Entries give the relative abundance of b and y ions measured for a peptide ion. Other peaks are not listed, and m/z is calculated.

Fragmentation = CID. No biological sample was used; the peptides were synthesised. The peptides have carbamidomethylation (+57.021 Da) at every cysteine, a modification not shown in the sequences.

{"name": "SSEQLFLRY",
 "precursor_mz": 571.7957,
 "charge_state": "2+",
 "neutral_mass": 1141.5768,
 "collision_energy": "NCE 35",
 "masses": [175.071, 182.081, 304.114, 338.182, 432.173, 451.266, 481.259, 484.764, 528.280, 545.257, 598.335, 692.325, 711.419, 805.409, 839.477, 961.510, 968.520],
 "heights": [1, 18, 3, 57, 8, 34, 100, 7, 10, 30, 60, 15, 22, 24, 13, 45, 4],
 "label": ["b2", "y1", "b3", "y2", "b4", "y3", "b8++", "y7++", "y8++", "b5", "y4", "b6", "y5", "b7", "y6", "b8", "y7"]}

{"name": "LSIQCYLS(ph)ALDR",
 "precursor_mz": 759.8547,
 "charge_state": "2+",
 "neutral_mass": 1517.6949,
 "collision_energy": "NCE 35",
 "masses": [290.146, 314.207, 377.678, 403.230, 442.266, 459.210, 474.267, 539.225, 602.297, 603.255, 641.265, 659.797, 703.313, 765.360, 878.444, 917.413, 1077.443, 1116.479, 1205.502, 1229.564, 1318.586, 1344.591],
 "heights": [31, 2, 2, 21, 15, 6, 31, 10, 24, 54, 58, 46, 100, 3, 12, 28, 35, 2, 2, 6, 5, 16],
 "label": ["y2", "b3", "y6++", "y3", "b4", "y7++", "y4", "y8++", "b5", "y9++", "y5", "y10++", "y11++", "b6", "b7", "y7", "y8", "b9", "y9", "b10", "y10", "b11"]}

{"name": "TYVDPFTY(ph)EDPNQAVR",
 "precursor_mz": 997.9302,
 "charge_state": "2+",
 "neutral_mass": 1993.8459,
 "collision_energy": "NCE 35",
 "masses": [345.224, 364.187, 473.283, 479.214, 576.266, 587.326, 684.379, 710.301, 723.335, 758.827, 799.406, 816.341, 824.383, 865.875, 928.448, 947.406, 1067.412, 1171.478, 1196.455, 1272.526, 1311.482, 1419.594, 1516.647, 1522.577, 1631.674, 1650.636, 1721.673, 1730.742, 1820.741],
 "heights": [3, 2, 2, 8, 1, 1, 65, 4, 8, 100, 18, 39, 9, 19, 18, 2, 8, 19, 9, 23, 30, 6, 44, 2, 15, 3, 3, 2, 8],
 "label": ["y3", "b3", "y4", "b4", "b5", "y5", "y6", "y11++", "b6", "y12++", "y7", "y13++", "b7", "y14++", "y8", "y15++", "b8", "y9", "b9", "y10", "b10", "y11", "y12", "b12", "y13", "b13", "b14", "y14", "b15"]}

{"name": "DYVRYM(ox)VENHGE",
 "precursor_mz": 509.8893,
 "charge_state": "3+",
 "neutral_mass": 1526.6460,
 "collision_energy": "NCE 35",
 "masses": [267.637, 279.098, 342.651, 378.166, 416.169, 422.687, 456.184, 472.221, 497.700, 534.267, 536.742, 575.751, 585.226, 625.285, 662.293, 684.295, 690.804, 844.366, 994.393],
 "heights": [2, 20, 3, 3, 2, 10, 4, 6, 5, 2, 2, 32, 9, 100, 2, 10, 4, 2, 1],
 "label": ["b4++", "b2", "y6++", "b3", "y7++", "b6++", "y4", "b7++", "y8++", "b4", "b8++", "y9++", "y5", "y10++", "b10++", "y6", "b11++", "b6", "y8"]}

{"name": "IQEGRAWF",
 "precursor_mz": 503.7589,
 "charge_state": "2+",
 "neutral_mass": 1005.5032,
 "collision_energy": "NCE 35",
 "masses": [166.086, 242.150, 328.180, 352.166, 371.193, 421.219, 423.203, 428.214, 447.217, 579.304, 584.315, 636.325, 655.352, 765.368, 841.432, 893.426],
 "heights": [6, 28, 1, 4, 9, 36, 3, 2, 22, 2, 6, 22, 8, 100, 18, 5],
 "label": ["y1", "b2", "b6++", "y2", "b3", "b7++", "y3", "b4", "y7++", "y4", "b5", "y5", "b6", "y6", "b7", "y7"]}

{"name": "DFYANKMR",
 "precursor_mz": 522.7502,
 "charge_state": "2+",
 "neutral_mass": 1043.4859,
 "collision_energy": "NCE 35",
 "masses": [175.119, 263.103, 306.159, 310.171, 391.703, 426.166, 434.254, 435.694, 465.237, 497.203, 548.297, 611.246, 619.334, 739.341, 782.398, 870.381],
 "heights": [8, 16, 8, 3, 77, 12, 7, 2, 100, 8, 27, 1, 49, 2, 35, 5],
 "label": ["y1", "b2", "y2", "y5++", "y6++", "b3", "y3", "b7++", "y7++", "b4", "y4", "b5", "y5", "b6", "y6", "b7"]}

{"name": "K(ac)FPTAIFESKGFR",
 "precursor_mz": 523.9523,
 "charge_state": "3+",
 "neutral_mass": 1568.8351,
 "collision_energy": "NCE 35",
 "masses": [318.181, 379.209, 626.838, 700.403, 870.447],
 "heights": [10, 1, 100, 4, 1],
 "label": ["b2", "y3", "y11++", "b6", "y7"]}

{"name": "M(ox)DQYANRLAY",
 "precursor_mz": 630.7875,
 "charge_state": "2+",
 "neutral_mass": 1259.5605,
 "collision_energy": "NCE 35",
 "masses": [182.081, 253.118, 263.070, 366.202, 391.128, 448.190, 499.756, 504.732, 522.303, 540.251, 554.192, 636.346, 707.383, 739.272, 870.447, 895.373, 998.505, 1008.457, 1079.494],
 "heights": [2, 9, 4, 2, 7, 8, 7, 20, 11, 100, 7, 6, 12, 2, 10, 7, 3, 16, 7],
 "label": ["y1", "y2", "b2", "y3", "b3", "b7++", "y8++", "b8++", "y4", "b9++", "b4", "y5", "y6", "b6", "y7", "b7", "y8", "b8", "b9"]}

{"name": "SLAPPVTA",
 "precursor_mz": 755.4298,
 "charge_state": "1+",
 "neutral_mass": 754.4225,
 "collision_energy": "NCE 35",
 "masses": [387.224, 466.266, 484.277, 555.314, 565.334, 666.382],
 "heights": [2, 3, 100, 13, 18, 26],
 "label": ["y4", "b5", "y5", "y6", "b6", "b7"]}